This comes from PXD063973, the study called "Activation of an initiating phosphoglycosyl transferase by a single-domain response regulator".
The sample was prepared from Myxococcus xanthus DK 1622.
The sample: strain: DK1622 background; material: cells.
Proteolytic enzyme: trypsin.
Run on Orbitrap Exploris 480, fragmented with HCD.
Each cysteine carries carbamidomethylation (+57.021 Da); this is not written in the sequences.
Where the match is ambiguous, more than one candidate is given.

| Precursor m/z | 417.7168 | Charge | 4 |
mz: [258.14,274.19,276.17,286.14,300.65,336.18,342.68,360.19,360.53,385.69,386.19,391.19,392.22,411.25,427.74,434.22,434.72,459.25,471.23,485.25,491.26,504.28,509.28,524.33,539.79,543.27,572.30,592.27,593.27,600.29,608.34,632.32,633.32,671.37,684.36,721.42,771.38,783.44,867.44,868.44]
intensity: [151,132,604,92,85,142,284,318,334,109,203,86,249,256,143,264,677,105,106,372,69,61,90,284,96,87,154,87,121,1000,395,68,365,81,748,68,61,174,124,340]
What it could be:
  AREWGVDAVCLHVR, probability 99%
Chemical formula: C72H114N24O20S; Monoisotopic mass: 1666.8362 Da; Explained intensity: 44%; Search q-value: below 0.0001; Protein: Acetyltransferase, GNAT family (MXAN_0112, Q1DG28); Residues: 123-136; Species: Myxococcus xanthus; Observed mass: 1666.838 Da
Matched peaks:
y2: 274.19
internal VDA: 286.14
b5^2: 300.65
y5^2: 342.68
y6^2: 392.22
y3: 411.25
y7^2: 427.74
y8^2: 485.25
y4: 524.33
b4: 543.27
a5: 572.30
b5: 600.29
y5: 684.36
y6: 783.44